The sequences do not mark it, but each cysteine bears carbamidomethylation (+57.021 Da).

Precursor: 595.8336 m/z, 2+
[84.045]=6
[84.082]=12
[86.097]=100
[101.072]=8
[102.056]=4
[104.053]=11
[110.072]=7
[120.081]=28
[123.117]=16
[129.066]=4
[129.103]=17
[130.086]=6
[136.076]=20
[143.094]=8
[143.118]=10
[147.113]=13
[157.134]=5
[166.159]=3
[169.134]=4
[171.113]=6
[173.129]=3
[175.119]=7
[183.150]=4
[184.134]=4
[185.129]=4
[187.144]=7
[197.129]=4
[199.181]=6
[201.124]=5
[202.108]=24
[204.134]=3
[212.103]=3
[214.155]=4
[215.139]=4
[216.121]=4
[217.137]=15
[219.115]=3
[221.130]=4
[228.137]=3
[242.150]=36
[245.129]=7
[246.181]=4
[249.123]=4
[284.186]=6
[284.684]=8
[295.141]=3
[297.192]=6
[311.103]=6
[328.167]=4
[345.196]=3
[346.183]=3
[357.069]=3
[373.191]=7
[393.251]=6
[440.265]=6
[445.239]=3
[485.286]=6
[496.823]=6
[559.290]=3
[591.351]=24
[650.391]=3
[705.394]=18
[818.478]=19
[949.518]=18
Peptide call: AGIMLNPTFVK (99%)
Molecular formula: C55H91N13O14S
Monoisotopic mass: 1189.6529 Da
Labelled peaks:
84.082: immonium K-NH3
86.097: immonium L/I
101.072: a2
104.053: immonium M
120.081: immonium F
129.066: b2
129.103: y1-H2O
130.086: y1-NH3
143.118: GI-CO internal
147.113: y1
171.113: GI internal
212.103: NP internal
214.155: a3
221.130: TF-CO internal
228.137: LN internal
242.150: b3
246.181: y2
249.123: TF internal
345.196: a4
373.191: b4
393.251: y3
591.351: y5
705.394: y6
818.478: y7
949.518: y8

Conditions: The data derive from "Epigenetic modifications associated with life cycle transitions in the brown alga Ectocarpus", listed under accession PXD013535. The sample under study is from Ectocarpus siliculosus. Sample conditions: strain: Ec32; material: histones from isolated nuclei; extract: acid-extracted histones, SDS-PAGE gel band, protease digest. Enzyme used for proteolysis: trypsin. The peptide ions were fragmented by HCD; the mass spectrometer was Q Exactive HF-X.